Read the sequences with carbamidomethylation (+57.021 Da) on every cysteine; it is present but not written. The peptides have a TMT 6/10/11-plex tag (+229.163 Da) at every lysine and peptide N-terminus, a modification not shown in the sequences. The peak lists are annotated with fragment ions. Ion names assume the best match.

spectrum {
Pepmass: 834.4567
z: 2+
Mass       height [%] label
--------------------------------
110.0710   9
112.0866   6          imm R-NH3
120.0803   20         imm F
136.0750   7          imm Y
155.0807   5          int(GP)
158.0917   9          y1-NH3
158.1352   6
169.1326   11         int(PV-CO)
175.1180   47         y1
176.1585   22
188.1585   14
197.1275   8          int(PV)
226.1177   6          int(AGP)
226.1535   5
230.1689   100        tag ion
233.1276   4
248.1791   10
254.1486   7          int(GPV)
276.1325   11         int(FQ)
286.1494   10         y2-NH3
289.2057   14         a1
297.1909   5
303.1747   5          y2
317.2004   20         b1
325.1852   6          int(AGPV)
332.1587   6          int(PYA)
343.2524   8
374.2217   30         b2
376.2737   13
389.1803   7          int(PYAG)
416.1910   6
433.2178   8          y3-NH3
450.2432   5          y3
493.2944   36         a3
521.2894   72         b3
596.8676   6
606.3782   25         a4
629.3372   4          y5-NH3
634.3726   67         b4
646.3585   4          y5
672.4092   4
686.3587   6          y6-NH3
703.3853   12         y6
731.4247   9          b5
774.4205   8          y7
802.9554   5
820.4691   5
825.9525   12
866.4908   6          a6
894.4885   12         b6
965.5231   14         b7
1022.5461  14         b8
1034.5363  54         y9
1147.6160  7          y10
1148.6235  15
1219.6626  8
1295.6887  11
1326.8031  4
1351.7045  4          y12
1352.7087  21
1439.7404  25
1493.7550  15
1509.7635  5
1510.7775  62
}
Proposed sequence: SGFLPYAGPVFQR (confidence 0.99)
Modified residues: only the fixed ones; Elemental formula: C77[13C]4H119N18[15N]O19; Calculated monoisotopic mass: 1666.9034 Da; Precursor mass error: -2.7 ppm; Share of listed intensity explained: 70%; Bond coverage: 11 of 12; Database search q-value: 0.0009; From protein: Importin N-terminal domain-containing protein (NEMVEDRAFT_v1g243273, A7S6U9); Position in protein: 595-607; Residues whose order the peaks leave open: P9-V10

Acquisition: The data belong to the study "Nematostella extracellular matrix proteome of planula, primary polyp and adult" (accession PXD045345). The origin of the sample is Nematostella vectensis. Experimental condition: material: decellularized mesoglea (extracellular matrix). Protein digestion was performed with trypsin. Measurements were performed with Q Exactive as the instrument.